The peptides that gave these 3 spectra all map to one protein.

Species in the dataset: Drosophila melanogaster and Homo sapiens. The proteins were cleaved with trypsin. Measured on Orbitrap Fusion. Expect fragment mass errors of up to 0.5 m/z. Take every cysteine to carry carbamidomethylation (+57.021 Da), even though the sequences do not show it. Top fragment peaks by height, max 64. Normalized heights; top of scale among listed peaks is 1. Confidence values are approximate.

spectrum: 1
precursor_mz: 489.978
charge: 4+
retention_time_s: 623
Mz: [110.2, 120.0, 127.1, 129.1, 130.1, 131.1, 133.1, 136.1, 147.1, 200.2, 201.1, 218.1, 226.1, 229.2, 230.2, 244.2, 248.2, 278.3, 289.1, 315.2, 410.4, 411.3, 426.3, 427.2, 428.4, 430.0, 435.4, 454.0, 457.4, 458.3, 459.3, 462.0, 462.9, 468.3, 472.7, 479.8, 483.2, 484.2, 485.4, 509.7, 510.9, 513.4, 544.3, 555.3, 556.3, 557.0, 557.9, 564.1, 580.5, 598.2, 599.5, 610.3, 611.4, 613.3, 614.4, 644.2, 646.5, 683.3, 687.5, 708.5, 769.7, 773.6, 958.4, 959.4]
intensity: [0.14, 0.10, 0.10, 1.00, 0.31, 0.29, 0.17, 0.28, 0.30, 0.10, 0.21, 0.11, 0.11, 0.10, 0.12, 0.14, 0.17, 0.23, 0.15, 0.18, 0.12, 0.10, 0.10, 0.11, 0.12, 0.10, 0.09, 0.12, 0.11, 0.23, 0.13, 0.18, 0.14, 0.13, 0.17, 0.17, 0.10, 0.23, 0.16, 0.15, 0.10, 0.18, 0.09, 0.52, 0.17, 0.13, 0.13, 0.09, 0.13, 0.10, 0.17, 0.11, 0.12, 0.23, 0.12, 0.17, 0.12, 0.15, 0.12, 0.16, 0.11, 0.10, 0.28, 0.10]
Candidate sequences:
1. CGAMYHQECHKPPITK (prob. 0.99)
Peaks accounted for: 147.1 y1 +K; 248.2 y2 +T; 458.3 y4 +PI; 555.3 y5 +P; 769.7 y12^2; 218.1 b2 +CG; 289.1 b3 +A; 129.1 y1-H2O; 110.2 Imm-H; 136.1 Imm-Y; 556.3 y5 isotope

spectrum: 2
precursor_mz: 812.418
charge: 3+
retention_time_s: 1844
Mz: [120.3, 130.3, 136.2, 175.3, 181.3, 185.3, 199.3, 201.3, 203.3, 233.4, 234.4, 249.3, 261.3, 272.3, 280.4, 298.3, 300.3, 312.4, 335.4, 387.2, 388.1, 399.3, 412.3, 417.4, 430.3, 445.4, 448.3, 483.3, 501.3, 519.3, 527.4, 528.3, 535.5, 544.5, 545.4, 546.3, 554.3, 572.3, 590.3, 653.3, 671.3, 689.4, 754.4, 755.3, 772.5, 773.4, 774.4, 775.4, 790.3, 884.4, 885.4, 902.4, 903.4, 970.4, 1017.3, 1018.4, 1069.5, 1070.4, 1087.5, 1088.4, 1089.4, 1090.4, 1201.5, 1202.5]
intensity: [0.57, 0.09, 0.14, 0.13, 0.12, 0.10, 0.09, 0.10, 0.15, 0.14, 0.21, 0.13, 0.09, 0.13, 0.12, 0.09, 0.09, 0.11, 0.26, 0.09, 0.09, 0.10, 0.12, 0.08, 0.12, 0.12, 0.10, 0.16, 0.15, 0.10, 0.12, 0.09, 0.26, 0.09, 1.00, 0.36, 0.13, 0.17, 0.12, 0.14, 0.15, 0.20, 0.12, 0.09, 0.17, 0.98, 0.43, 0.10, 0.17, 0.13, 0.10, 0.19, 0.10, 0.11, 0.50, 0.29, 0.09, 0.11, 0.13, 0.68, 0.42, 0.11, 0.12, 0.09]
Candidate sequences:
1. TTSSAAAVTPTVFIADEPMPLTSK (prob. 0.99)
Peaks accounted for: 335.4 y3 +TSK; 545.4 y5 +PL; 773.4 y7 +PM; 902.4 y8 +E; 1017.3 y9 +D; 1088.4 y10 +A; 1201.5 y11 +I; 519.3 b6; 590.3 b7 +A; 689.4 b8 +V; 790.3 b9 +T; 1087.5 b12 +PTV; 544.5 b12^2; 527.4 y5-H2O; 884.4 y8-H2O; 1070.4 y10-H2O; 572.3 b7-H2O; 671.3 b8-H2O; 772.5 b9-H2O; 970.4 b11-H2O; 535.5 b12-H2O^2; 430.3 y4-H2O or b5-H2O; 448.3 y4 or b5; 120.3 Imm-F; 546.3 y5 isotope; 774.4 y7 isotope; 885.4 y8-H2O isotope; 903.4 y8 isotope; 1018.4 y9 isotope; 1089.4 y10 isotope; 1202.5 y11 isotope

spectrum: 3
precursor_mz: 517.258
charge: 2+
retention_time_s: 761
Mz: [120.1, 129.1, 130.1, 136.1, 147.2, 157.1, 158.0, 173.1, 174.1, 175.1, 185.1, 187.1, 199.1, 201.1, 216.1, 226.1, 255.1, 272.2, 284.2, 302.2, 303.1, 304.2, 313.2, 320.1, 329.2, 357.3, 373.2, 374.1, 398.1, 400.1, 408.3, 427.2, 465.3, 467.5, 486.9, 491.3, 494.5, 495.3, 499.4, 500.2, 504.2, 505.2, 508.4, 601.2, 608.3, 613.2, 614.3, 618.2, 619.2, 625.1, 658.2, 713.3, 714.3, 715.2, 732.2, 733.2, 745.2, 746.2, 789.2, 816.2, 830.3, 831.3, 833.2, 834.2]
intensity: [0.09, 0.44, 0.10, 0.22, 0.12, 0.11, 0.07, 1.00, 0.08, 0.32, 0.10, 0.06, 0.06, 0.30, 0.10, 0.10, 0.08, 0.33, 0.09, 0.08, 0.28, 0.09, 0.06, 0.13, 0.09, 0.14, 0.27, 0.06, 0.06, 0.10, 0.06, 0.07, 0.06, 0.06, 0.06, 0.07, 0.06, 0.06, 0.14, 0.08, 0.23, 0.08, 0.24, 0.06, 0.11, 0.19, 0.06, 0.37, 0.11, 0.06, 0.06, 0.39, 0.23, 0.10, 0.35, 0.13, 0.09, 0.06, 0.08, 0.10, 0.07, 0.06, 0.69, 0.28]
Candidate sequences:
1. SLTNNMTPR (prob. 0.99)
Peaks accounted for: 175.1 y1 +R; 272.2 y2 +P; 373.2 y3 +T; 504.2 y4 +M; 618.2 y5 +N; 732.2 y6 +N; 833.2 y7 +T; 201.1 b2 +SL; 302.2 b3 +T; 157.1 y1-H2O; 255.1 y2-NH3; 601.2 y5-NH3; 284.2 b3-H2O; 398.1 b4-H2O; 745.2 b7-NH3; 173.1 a2; 508.4 parent-H2O^2; 374.1 y3 isotope; 505.2 y4 isotope; 619.2 y5 isotope; 733.2 y6 isotope; 834.2 y7 isotope

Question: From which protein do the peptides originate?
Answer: Integrator complex subunit 12 (IntS12, Q9VBB3, Drosophila melanogaster).

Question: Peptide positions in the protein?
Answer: SLTNNMTPR (54-62), CGAMYHQECHKPPITK (151-166), TTSSAAAVTPTVFIADEPMPLTSK (192-215).

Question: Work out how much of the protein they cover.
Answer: The peptides include 49 of the 328 residues of the protein (15%).